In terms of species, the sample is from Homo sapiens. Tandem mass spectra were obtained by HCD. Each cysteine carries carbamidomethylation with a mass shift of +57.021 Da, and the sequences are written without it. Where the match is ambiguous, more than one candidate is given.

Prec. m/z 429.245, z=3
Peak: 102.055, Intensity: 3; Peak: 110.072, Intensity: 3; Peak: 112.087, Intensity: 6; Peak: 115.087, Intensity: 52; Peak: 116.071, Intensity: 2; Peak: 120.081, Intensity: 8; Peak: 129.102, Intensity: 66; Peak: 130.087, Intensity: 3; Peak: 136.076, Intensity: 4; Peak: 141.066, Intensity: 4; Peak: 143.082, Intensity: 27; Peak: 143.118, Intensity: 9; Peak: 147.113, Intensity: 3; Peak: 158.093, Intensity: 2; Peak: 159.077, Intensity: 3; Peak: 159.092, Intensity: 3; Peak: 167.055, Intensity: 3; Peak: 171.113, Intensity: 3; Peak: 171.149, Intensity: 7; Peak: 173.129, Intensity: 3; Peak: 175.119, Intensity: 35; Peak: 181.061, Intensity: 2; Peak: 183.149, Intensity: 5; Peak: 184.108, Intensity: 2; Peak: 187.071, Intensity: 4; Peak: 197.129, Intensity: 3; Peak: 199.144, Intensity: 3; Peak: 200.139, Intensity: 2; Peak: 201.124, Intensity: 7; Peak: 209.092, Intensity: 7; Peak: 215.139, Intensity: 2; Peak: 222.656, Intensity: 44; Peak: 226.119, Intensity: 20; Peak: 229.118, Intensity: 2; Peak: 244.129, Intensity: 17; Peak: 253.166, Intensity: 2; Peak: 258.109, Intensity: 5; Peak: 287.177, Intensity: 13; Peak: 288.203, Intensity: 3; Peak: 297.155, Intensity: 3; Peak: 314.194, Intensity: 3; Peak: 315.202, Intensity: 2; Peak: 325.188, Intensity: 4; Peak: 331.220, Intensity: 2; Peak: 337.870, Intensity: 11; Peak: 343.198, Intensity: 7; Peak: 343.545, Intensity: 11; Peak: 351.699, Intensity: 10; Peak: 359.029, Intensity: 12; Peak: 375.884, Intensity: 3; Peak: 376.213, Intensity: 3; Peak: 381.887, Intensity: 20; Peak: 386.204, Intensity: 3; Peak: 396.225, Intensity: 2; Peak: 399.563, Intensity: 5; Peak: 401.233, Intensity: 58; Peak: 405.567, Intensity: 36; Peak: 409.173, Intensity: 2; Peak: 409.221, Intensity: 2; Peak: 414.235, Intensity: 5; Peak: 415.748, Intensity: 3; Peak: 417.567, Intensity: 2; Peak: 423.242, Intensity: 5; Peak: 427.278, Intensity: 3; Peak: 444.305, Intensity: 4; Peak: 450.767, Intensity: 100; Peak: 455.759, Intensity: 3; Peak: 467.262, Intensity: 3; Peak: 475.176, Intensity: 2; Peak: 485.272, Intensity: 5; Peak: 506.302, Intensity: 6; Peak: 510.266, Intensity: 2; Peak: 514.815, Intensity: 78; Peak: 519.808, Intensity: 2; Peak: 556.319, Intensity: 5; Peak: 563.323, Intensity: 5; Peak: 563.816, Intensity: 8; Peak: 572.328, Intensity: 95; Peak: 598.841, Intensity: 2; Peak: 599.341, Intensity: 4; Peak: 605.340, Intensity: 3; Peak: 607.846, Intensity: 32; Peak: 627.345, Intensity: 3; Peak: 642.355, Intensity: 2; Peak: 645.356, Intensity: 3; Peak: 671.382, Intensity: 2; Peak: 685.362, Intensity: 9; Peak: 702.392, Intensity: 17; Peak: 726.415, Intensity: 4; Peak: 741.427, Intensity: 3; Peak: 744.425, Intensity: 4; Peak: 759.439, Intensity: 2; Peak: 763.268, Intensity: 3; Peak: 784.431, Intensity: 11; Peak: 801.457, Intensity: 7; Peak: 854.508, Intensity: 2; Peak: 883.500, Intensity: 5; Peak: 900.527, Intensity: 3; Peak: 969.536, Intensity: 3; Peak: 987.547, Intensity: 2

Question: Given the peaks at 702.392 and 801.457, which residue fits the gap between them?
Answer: For a gap of 99.065, the match is valine (V), with residue mass 99.068.

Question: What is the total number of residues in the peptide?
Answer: Peptide length = 11 residues.

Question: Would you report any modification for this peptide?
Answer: None to report.

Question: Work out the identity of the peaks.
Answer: y(7)²⁺ = 450.767; y(9)²⁺ = 572.328; y(8)²⁺ = 514.815; y(6)²⁺ = 401.233; a(2) = 115.087; y(3)²⁺ = 222.656; y(10)³⁺ = 405.567; y(1) = 175.119; y(10)²⁺ = 607.846; b(2) = 143.082; y(9)³⁺ = 381.887; int(DK) = 244.129; y(5) = 702.392; y(4)²⁺ = 287.177; y(8)³⁺ = 343.545; y(6)-NH3 = 784.431; y(5)²⁺ = 351.699; y(5)-NH3 = 685.362; y(9)-NH3²⁺ = 563.816; y(6) = 801.457; int(VV-CO) = 171.149; int(DKV) = 343.198; int(VE-CO) = 201.124; imm(R-NH3) = 112.087; y(8)-NH3²⁺ = 506.302; y(7)-NH3 = 883.500; b(5) = 485.272; int(ADKV) = 414.235; b(3) = 258.109; y(9)-H2O²⁺ = 563.323; precursor-H2O³⁺ = 423.242; y(3) = 444.305; int(AD) = 187.071; imm(E) = 102.055; int(VV) = 199.144; b(4) = 386.204; int(AD-CO) = 159.077; y(3)-NH3 = 427.278; b(5)-H2O = 467.262; y(7) = 900.527; y(2)-NH3 = 314.194; y(1)-NH3 = 158.093; y(10)-H2O²⁺ = 598.841; int(VE) = 229.118; y(2) = 331.220

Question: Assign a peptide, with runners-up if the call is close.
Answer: {"AADKVVEEIRR": "firm"}